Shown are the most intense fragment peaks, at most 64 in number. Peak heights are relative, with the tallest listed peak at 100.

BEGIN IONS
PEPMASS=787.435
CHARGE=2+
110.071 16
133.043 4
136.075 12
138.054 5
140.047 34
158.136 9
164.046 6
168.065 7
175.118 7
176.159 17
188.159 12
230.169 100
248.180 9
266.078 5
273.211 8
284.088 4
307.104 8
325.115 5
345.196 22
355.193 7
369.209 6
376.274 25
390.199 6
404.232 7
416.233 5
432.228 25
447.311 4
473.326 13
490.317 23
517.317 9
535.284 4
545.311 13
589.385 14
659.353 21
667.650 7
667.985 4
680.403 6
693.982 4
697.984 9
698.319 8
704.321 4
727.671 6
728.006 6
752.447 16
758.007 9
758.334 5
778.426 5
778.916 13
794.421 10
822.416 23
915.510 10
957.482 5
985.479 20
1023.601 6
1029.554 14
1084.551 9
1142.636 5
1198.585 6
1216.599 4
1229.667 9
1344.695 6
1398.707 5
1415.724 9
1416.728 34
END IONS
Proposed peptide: [TMT6plex]-DSINYYVNK[TMT6plex]
Assignment confidence: near certain, 99%
Mods: a TMT 6/10/11-plex tag on the N-terminus and a TMT 6/10/11-plex tag on K9
Molecular formula: C66[13C]8H114N14[15N]2O21
Matched intensity: 56%
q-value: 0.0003
Taxon: Nematostella vectensis
Measured neutral mass: 1572.855 Da
Ions assigned: 136.075: imm Y; 230.169: intact tag; 345.196: b1; 376.274: y1; 404.232: a2; 432.228: b2; 490.317: y2; 517.317: a3; 545.311: b3; 589.385: y3; 659.353: b4; 752.447: y4; 778.426: p-H2O++; 778.916: p-NH3++; 794.421: a5; 822.416: b5; 915.510: y5; 957.482: a6; 985.479: b6; 1029.554: y6; 1084.551: b7; 1142.636: y7; 1198.585: b8; 1229.667: y8

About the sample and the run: Species sampled: Nematostella vectensis. Protease used: trypsin. The instrument in this experiment was Q Exactive.